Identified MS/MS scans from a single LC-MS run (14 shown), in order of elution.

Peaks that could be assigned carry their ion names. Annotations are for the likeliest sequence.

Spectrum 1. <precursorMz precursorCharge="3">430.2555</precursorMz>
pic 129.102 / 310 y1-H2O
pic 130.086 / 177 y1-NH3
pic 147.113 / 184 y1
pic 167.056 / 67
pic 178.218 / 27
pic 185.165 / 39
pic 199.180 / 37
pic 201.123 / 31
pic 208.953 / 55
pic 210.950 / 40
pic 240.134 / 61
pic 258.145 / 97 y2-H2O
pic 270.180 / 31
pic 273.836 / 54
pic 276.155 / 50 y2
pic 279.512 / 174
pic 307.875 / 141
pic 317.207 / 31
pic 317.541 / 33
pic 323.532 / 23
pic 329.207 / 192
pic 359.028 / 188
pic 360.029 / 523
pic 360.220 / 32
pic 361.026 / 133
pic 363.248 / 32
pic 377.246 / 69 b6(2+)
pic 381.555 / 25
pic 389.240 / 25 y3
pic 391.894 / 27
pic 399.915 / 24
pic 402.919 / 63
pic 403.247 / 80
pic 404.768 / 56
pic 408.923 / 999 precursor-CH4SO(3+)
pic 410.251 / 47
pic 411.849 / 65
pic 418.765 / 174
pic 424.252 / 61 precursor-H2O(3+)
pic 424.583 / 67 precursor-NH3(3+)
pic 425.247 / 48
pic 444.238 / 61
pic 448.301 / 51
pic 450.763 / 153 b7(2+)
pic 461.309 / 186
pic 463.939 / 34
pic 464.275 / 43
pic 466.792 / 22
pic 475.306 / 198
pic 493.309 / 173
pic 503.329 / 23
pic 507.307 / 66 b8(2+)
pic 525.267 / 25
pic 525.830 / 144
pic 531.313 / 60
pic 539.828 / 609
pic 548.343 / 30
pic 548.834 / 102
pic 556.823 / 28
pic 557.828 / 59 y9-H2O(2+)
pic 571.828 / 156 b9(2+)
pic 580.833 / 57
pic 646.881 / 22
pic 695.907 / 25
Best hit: RRLKAQM(ox)IEK 90%
Mods: oxidation on M7; Formula: C54H101N19O15S; Bond coverage: 4 of 9

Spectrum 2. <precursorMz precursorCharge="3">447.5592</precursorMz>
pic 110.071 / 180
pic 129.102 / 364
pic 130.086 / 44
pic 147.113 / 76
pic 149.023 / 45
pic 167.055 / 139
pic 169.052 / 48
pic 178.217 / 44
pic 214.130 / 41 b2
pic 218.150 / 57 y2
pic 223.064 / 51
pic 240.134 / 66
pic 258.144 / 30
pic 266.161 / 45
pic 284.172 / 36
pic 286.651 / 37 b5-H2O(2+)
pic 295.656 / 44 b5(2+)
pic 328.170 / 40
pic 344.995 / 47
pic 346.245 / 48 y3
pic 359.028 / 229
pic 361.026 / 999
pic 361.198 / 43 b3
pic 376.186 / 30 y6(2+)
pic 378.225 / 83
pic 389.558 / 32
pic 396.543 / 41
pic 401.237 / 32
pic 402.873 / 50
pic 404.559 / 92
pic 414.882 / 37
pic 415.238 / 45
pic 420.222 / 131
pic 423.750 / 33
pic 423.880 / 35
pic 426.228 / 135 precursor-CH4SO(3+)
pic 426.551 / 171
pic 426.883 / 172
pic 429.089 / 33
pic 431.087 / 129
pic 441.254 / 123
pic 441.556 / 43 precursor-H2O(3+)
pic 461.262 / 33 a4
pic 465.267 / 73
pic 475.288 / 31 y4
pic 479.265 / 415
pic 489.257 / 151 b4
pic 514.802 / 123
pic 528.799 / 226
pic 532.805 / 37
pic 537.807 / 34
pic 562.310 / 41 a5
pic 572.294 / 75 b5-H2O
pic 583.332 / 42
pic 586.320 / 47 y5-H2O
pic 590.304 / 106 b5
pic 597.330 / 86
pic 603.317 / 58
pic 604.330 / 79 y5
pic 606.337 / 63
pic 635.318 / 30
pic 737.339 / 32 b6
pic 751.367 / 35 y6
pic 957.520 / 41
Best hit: GRFQTM(ox)EEKKA 90%
Mods: oxidation on M6; Formula: C56H93N17O19S; Bond coverage: 8 of 10

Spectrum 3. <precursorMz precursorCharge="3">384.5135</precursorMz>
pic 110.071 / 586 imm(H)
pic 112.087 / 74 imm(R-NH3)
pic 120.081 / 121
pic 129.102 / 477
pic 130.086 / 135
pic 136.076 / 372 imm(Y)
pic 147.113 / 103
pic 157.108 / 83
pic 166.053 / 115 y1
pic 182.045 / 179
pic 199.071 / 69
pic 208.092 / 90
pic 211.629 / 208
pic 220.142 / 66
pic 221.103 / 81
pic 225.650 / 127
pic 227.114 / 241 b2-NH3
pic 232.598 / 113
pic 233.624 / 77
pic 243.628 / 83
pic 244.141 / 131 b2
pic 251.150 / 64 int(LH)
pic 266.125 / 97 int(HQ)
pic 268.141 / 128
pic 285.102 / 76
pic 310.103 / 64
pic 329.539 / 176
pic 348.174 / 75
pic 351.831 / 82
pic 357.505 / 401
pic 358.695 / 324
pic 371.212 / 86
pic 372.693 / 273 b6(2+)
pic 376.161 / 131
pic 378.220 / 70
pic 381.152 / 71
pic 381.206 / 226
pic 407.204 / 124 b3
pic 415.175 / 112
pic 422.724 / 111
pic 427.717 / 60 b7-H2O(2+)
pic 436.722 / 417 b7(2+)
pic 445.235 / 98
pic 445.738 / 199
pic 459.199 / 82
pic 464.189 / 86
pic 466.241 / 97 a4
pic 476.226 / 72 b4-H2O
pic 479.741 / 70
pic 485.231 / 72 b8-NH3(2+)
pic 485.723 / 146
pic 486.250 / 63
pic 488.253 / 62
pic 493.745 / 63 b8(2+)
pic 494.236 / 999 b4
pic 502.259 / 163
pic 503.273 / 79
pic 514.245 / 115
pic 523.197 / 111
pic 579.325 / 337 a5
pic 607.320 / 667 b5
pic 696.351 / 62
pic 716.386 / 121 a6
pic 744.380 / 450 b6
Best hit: SRYSLHQNM(ox) 99%
Mods: oxidation on M9; Formula: C47H74N16O16S; Bond coverage: 7 of 8

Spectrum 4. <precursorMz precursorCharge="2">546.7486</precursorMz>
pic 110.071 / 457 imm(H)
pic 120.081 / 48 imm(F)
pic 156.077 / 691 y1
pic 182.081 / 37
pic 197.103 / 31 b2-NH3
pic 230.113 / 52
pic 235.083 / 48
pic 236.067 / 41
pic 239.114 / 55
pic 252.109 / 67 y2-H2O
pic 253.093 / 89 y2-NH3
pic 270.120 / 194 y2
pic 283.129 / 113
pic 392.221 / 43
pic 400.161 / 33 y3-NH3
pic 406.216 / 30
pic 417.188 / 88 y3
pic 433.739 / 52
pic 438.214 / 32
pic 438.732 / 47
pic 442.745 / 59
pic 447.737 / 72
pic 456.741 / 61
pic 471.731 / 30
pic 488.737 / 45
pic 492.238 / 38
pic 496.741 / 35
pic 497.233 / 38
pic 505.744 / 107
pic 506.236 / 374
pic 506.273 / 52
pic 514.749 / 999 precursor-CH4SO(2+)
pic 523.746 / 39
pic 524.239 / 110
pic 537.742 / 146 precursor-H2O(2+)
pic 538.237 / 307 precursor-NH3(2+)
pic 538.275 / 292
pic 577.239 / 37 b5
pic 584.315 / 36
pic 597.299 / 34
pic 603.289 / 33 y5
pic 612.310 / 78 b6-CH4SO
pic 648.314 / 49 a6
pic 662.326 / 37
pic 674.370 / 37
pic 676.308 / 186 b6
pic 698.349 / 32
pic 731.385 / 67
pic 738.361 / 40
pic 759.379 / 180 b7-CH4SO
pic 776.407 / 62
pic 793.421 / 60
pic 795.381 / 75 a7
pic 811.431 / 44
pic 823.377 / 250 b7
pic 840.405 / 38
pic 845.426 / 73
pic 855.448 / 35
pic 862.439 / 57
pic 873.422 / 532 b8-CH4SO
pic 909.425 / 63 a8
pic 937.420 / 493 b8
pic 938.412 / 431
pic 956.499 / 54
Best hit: GRM(ox)ESVFNH 99%
Mods: oxidation on M3; Formula: C45H69N15O15S; Bond coverage: 5 of 8

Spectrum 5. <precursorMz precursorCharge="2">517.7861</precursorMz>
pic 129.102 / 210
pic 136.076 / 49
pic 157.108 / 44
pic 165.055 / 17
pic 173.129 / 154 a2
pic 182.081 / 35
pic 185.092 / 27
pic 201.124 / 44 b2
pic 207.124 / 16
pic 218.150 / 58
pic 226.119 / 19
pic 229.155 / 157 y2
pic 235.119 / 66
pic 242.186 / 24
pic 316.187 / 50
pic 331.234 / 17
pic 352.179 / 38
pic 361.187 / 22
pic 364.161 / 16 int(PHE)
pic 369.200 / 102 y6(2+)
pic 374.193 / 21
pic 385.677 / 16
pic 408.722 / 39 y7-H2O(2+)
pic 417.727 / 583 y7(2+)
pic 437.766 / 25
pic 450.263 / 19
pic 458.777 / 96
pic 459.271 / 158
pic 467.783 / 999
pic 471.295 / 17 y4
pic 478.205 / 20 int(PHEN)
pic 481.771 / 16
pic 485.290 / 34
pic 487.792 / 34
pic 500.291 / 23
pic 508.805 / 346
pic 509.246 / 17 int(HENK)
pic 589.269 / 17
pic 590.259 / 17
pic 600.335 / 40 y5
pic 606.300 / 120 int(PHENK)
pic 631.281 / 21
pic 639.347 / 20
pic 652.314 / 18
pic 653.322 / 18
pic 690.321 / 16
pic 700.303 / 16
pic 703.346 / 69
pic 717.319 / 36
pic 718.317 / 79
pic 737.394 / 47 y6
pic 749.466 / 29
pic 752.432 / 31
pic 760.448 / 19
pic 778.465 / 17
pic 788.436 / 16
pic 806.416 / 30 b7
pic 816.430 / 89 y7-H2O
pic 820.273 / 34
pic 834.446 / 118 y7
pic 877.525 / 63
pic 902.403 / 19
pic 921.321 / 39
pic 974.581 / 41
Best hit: SLPHENKPL 99%
Mods: none; Formula: C46H75N13O14; Bond coverage: 5 of 8

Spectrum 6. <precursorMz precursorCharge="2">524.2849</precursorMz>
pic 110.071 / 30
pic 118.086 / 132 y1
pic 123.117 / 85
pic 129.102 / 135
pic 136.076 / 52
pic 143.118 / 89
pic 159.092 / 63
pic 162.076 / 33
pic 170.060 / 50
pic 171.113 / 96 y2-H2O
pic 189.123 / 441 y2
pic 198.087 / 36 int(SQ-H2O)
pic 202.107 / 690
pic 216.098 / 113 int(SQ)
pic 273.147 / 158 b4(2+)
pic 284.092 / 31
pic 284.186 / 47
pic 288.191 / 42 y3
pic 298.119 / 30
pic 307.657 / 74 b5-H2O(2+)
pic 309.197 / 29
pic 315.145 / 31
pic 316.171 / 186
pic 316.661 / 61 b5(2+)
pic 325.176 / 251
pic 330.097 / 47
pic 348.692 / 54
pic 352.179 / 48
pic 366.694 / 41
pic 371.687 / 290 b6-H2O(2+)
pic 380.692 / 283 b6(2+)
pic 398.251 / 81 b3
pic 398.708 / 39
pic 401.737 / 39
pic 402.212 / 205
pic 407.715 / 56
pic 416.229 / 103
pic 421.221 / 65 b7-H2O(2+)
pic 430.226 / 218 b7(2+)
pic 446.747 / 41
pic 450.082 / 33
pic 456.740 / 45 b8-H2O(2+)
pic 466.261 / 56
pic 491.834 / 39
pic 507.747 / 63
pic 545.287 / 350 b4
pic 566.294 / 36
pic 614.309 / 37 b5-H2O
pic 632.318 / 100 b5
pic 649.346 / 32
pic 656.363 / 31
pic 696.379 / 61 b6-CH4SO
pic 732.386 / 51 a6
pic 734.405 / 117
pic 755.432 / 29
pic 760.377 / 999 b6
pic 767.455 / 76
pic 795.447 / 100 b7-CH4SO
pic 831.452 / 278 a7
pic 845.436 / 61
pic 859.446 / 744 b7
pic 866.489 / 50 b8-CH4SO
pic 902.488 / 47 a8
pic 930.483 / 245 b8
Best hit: RQLM(ox)SQVAV 98%
Mods: oxidation on M4; Formula: C43H78N14O14S; Bond coverage: 6 of 8

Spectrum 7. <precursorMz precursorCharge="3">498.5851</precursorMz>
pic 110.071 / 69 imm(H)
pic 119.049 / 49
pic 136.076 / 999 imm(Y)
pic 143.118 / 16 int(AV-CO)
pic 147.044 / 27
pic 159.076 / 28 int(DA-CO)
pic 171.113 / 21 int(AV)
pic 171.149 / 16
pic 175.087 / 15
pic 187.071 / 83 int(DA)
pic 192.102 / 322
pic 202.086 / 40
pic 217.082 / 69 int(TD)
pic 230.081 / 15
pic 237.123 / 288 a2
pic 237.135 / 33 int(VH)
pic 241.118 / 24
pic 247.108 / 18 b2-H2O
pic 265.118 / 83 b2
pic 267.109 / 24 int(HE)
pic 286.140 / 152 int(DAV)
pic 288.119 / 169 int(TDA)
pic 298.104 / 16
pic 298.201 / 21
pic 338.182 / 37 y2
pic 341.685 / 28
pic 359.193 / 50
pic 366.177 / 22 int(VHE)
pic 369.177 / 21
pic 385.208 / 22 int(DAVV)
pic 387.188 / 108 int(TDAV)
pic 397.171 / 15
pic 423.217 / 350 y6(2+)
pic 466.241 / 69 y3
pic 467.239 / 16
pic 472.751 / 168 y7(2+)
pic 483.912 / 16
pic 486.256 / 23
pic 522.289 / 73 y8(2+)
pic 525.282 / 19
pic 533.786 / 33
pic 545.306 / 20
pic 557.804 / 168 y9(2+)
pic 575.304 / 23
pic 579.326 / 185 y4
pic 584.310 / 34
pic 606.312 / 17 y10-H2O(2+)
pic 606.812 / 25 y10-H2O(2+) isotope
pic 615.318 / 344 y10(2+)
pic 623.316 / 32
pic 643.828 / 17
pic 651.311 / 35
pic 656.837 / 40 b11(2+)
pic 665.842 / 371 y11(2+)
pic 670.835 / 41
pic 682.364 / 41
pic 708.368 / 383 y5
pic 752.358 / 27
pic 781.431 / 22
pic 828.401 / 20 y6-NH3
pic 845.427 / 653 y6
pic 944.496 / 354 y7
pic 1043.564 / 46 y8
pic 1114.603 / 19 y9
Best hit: YTDAVVHEIQRY 99%
Mods: none; Formula: C67H100N18O21; Bond coverage: 11 of 11

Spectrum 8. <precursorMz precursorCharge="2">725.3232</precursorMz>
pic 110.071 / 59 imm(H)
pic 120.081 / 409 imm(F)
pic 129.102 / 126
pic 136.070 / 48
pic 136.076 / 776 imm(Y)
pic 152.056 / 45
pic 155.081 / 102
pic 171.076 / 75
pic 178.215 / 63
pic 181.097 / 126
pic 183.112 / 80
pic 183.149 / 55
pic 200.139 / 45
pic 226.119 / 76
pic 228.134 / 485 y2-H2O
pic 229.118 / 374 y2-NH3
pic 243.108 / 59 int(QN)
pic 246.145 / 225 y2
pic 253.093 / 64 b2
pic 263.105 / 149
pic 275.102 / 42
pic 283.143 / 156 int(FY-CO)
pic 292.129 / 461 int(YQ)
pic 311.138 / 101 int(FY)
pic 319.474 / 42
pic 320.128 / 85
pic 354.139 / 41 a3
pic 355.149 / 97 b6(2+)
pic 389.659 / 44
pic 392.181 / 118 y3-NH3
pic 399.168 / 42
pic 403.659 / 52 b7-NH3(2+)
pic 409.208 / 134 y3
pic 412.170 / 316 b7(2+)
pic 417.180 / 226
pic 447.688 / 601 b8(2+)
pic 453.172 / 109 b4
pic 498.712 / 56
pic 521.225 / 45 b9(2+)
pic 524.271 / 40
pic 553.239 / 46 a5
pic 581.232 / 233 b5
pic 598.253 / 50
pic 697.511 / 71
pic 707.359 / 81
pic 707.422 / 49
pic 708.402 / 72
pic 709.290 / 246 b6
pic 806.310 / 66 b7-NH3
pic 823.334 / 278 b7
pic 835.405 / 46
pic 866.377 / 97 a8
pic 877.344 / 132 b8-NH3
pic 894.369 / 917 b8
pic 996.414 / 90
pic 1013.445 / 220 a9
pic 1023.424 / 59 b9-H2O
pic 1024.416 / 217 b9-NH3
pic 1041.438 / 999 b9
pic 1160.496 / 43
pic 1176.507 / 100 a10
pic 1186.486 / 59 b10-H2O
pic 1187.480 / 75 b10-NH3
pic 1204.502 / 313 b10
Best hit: HDEAQQNAFYQV 99%
Mods: none; Formula: C63H88N18O22; Bond coverage: 8 of 11

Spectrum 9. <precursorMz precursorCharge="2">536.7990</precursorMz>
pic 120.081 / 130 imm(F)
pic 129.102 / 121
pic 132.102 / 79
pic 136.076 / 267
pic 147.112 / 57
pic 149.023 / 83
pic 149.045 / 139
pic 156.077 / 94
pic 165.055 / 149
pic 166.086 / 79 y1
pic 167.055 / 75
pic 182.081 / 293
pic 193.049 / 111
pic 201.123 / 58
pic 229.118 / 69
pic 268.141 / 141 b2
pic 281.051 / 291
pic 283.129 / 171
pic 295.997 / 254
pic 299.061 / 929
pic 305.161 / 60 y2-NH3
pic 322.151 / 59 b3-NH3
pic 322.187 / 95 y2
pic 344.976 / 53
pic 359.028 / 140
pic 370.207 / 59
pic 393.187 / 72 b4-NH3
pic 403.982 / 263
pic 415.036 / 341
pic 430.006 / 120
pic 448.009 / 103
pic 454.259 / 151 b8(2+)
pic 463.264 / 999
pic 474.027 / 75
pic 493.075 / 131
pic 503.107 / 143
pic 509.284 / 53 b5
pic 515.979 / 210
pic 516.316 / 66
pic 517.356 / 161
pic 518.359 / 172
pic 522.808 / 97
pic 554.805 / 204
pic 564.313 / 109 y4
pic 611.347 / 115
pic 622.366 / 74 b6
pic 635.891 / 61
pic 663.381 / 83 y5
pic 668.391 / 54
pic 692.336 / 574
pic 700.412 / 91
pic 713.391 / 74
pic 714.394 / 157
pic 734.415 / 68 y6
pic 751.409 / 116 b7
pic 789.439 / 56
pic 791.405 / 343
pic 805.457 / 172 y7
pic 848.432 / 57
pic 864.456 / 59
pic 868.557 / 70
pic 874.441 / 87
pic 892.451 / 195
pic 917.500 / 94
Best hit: (pyro)-QRAAVIERF 90%
Mods: cyclisation to pyroglutamate on the N-terminus; Formula: C48H77N15O13; Bond coverage: 7 of 8

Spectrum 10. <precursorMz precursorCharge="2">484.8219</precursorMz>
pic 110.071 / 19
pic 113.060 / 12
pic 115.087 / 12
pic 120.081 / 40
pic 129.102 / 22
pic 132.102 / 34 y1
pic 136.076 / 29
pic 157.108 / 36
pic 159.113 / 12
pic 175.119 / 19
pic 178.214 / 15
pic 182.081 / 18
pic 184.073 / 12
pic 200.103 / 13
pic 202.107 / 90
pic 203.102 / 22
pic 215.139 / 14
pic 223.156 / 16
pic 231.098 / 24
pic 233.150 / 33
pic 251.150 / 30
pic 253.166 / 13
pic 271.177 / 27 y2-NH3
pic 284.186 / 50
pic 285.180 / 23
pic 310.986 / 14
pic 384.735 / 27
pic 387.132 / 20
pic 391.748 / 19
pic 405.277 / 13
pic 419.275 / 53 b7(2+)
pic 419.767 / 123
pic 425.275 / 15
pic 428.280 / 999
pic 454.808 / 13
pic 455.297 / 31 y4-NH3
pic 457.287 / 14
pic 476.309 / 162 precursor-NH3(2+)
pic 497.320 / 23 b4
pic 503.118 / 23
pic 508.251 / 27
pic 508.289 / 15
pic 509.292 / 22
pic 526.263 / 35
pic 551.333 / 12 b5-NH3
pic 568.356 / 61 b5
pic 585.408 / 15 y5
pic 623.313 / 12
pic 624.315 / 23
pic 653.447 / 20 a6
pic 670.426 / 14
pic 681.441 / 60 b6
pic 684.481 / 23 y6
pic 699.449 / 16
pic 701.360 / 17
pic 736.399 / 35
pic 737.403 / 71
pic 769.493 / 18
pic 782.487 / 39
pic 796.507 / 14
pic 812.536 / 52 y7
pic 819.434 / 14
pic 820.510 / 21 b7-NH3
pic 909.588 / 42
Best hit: RQVLALRI 99%
Mods: none; Formula: C43H81N15O10; Bond coverage: 7 of 7

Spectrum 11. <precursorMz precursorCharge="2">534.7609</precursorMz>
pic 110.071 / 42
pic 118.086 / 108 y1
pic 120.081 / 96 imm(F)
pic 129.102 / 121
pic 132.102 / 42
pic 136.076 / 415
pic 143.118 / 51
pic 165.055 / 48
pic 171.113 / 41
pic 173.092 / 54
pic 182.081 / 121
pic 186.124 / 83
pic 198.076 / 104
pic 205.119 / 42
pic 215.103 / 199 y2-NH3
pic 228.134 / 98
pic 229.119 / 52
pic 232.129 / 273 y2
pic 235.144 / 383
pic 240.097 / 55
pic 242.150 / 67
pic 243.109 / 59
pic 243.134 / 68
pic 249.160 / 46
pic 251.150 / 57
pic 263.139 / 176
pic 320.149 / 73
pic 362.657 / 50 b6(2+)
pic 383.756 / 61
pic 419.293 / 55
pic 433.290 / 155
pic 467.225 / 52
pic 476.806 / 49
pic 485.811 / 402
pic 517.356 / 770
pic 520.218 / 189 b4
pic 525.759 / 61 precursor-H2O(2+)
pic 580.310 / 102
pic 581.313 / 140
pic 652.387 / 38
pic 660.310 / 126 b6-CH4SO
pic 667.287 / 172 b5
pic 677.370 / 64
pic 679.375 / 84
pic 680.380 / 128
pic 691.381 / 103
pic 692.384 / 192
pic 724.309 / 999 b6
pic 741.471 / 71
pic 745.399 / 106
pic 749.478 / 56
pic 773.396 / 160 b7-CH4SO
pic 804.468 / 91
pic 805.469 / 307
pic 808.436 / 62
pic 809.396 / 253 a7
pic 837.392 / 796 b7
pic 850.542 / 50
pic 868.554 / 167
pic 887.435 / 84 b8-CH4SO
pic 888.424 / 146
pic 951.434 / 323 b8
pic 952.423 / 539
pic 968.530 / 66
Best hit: RTM(ox)DFGLNV 99%
Mods: oxidation on M3; Formula: C45H73N13O15S; Bond coverage: 5 of 8

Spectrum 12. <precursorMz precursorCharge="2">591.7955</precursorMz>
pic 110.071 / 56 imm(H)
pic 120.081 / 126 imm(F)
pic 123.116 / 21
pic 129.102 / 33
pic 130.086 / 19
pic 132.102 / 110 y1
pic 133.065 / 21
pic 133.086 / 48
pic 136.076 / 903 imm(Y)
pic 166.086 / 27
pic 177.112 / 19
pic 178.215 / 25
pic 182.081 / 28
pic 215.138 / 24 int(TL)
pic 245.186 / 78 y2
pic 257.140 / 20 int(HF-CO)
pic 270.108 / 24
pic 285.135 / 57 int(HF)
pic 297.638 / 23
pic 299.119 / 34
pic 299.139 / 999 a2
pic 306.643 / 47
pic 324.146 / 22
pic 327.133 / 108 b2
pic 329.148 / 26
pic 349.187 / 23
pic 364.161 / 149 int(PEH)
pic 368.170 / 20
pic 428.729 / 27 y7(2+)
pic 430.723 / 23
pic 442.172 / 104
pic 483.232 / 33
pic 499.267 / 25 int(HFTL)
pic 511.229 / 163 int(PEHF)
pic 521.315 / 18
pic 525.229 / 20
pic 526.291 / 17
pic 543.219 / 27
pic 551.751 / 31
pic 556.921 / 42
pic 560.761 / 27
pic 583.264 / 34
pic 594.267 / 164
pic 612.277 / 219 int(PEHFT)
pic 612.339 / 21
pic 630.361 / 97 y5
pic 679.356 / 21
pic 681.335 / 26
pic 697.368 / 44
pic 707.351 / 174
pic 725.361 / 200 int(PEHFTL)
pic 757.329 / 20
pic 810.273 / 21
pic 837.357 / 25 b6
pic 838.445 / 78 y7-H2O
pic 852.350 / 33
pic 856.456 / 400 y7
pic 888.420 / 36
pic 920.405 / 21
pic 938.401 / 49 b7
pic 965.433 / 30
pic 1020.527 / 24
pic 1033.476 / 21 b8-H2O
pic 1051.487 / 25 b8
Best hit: YYPEHFTLL 99%
Mods: none; Formula: C59H79N11O15; Bond coverage: 5 of 8

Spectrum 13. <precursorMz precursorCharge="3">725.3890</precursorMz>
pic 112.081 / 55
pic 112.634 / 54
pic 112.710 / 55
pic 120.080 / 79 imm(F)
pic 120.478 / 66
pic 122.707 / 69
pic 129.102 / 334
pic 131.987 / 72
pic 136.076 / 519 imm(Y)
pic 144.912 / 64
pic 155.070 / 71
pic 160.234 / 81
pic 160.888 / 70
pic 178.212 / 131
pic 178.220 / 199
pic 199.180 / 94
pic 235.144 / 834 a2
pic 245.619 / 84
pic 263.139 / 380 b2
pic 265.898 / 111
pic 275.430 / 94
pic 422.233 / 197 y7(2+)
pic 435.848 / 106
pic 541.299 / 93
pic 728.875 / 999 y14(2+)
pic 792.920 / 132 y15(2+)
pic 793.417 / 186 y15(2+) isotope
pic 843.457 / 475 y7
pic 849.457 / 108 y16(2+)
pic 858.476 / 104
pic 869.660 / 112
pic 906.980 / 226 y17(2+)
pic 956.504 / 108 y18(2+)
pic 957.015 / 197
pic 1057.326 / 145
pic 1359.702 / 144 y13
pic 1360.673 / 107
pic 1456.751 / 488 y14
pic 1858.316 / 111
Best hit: VYVDLKPPFGGSAPSERLEL 90%
Mods: none; Formula: C100H156N24O30; Bond coverage: 7 of 19

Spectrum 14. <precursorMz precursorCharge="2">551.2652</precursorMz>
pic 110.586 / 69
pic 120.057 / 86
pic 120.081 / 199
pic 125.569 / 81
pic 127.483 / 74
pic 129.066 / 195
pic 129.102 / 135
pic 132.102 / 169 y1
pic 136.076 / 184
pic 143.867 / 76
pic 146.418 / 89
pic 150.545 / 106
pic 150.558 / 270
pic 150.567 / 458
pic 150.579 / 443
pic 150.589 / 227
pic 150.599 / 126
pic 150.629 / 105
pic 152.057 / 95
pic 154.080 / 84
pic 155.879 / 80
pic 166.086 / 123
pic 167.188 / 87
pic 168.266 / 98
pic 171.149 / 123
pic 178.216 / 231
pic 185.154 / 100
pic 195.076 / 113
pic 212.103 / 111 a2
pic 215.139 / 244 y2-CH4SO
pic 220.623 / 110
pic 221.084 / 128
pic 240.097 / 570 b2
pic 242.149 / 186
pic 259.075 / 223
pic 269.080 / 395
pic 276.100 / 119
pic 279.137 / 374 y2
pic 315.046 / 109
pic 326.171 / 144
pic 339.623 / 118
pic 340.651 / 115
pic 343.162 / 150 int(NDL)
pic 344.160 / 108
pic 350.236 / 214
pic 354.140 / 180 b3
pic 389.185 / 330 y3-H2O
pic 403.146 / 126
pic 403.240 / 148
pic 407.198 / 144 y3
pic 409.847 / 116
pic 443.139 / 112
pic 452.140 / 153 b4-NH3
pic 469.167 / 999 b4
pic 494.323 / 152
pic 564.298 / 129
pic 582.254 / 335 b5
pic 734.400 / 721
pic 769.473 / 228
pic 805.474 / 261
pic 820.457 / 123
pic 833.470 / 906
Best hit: (pyro)-QQNDLLQM(ox)I 99%
Mods: cyclisation to pyroglutamate on the N-terminus and oxidation on M8; Formula: C46H76N12O17S; Bond coverage: 7 of 8

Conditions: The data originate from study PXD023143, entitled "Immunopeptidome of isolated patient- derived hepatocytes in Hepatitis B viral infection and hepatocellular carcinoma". Organism of origin: Homo sapiens. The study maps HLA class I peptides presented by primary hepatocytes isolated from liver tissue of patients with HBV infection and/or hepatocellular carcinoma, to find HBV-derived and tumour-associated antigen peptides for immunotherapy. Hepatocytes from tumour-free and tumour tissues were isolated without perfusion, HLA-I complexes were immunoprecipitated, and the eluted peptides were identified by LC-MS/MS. HLA-I immunoprecipitation from isolated hepatocytes; peptides eluted with 0.15% TFA, 10 kDa filtered, C18/HLB desalted; nanoLC (50 cm C18, 2 h gradient) on Orbitrap Fusion Lumos, positive mode, DDA with HCD fragmentation. Recorded for this sample: extract: HLA-I bound peptides (immunoprecipitation). These are peptides measured without any protease digest. Spectra from Orbitrap Fusion Lumos, fragmentation method HCD.